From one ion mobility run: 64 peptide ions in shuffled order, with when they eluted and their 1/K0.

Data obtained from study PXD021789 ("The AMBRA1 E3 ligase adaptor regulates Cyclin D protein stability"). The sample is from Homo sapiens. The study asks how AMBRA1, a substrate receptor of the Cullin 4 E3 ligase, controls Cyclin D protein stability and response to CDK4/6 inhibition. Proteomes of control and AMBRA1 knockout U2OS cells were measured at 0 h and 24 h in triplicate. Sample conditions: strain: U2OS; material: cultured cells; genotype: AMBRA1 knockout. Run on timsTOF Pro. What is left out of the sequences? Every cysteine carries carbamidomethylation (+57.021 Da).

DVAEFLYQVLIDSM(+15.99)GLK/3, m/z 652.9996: 44.9 min, 1/K0 0.908
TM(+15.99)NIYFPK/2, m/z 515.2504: 15.0 min, 1/K0 0.856
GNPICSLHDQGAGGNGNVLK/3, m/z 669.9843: 14.9 min, 1/K0 0.863
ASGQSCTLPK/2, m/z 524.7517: 3.5 min, 1/K0 0.853
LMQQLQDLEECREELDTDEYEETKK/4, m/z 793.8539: 22.1 min, 1/K0 0.968
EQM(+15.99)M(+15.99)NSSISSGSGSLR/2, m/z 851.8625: 7.4 min, 1/K0 1.056
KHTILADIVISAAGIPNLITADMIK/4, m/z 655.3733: 39.4 min, 1/K0 0.931
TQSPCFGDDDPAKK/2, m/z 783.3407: 8.0 min, 1/K0 1.024
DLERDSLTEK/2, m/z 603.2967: 7.5 min, 1/K0 0.930
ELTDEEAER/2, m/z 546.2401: 4.3 min, 1/K0 0.872
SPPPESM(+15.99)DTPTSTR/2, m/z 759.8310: 5.4 min, 1/K0 0.985
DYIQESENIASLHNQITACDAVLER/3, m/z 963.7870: 25.5 min, 1/K0 1.050
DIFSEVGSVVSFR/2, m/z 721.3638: 32.4 min, 1/K0 1.006
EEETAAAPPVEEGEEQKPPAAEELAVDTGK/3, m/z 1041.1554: 18.4 min, 1/K0 1.077
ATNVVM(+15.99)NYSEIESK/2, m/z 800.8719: 14.4 min, 1/K0 1.042
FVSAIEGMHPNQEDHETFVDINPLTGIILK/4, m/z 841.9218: 32.7 min, 1/K0 1.058
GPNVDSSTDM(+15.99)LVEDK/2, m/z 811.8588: 12.9 min, 1/K0 1.056
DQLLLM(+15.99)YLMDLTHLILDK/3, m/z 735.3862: 47.1 min, 1/K0 0.987
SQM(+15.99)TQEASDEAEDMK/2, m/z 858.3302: 7.3 min, 1/K0 1.050
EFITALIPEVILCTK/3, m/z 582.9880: 37.9 min, 1/K0 0.901
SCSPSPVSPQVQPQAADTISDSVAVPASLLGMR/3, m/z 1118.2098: 31.8 min, 1/K0 1.117
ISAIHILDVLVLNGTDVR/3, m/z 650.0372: 35.3 min, 1/K0 0.942
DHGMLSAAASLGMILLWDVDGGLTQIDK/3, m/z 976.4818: 47.0 min, 1/K0 1.054
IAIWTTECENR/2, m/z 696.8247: 17.3 min, 1/K0 0.983
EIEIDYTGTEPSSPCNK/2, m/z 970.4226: 16.8 min, 1/K0 1.148
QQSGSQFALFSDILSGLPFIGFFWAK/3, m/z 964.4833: 47.1 min, 1/K0 1.056
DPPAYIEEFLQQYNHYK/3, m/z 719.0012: 32.8 min, 1/K0 0.946
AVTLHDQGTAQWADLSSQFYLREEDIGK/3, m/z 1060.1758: 26.5 min, 1/K0 1.110
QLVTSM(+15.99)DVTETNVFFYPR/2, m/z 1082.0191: 26.2 min, 1/K0 1.220
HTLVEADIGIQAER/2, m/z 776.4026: 16.8 min, 1/K0 1.040
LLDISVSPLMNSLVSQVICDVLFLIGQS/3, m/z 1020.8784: 47.7 min, 1/K0 1.096
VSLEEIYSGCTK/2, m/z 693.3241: 19.1 min, 1/K0 0.979
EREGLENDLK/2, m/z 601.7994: 7.0 min, 1/K0 0.910
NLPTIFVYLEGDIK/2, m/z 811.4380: 35.8 min, 1/K0 1.074
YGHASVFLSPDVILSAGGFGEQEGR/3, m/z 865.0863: 30.7 min, 1/K0 0.987
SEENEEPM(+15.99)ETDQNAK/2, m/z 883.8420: 1.6 min, 1/K0 1.030
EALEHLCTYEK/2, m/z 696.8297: 11.6 min, 1/K0 0.994
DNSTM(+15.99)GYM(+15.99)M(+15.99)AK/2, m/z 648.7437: 0.1 min, 1/K0 0.924
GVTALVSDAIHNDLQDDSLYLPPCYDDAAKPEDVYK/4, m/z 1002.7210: 30.9 min, 1/K0 1.117
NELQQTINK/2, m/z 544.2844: 7.7 min, 1/K0 0.875
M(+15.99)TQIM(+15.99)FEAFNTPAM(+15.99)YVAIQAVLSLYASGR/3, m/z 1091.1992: 43.4 min, 1/K0 1.139
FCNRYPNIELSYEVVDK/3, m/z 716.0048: 22.1 min, 1/K0 0.902
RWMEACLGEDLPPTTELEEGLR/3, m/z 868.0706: 27.1 min, 1/K0 0.981
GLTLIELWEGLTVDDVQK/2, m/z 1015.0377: 40.5 min, 1/K0 1.188
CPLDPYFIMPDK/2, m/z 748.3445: 25.7 min, 1/K0 1.029
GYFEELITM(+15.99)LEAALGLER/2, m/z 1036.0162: 47.1 min, 1/K0 1.212
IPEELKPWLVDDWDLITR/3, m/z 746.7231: 34.1 min, 1/K0 0.910
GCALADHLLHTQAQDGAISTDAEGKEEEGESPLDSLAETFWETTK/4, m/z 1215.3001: 33.0 min, 1/K0 1.160
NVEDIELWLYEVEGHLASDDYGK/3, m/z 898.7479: 39.2 min, 1/K0 0.987
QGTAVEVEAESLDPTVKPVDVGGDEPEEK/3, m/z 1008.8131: 21.4 min, 1/K0 1.054
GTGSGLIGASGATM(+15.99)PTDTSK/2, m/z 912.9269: 12.4 min, 1/K0 1.102
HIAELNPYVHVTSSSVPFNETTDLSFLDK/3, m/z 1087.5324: 28.6 min, 1/K0 1.103
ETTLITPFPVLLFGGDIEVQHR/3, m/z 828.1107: 38.4 min, 1/K0 1.103
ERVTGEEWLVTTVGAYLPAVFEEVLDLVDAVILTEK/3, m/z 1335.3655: 47.4 min, 1/K0 1.250
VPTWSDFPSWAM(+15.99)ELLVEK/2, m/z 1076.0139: 38.2 min, 1/K0 1.226
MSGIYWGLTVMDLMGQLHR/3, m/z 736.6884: 39.8 min, 1/K0 0.966
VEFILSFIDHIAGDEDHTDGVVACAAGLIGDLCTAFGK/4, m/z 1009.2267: 46.0 min, 1/K0 1.031
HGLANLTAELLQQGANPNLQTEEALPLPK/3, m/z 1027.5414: 31.5 min, 1/K0 1.088
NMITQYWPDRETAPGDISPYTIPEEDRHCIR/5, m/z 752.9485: 24.4 min, 1/K0 0.989
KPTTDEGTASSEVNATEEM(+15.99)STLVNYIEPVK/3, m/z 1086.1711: 23.2 min, 1/K0 1.074
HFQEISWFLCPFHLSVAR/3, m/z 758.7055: 33.0 min, 1/K0 0.992
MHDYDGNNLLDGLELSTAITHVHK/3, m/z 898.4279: 26.4 min, 1/K0 1.117
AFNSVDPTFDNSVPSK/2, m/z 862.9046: 18.2 min, 1/K0 1.080
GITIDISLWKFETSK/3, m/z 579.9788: 29.4 min, 1/K0 0.895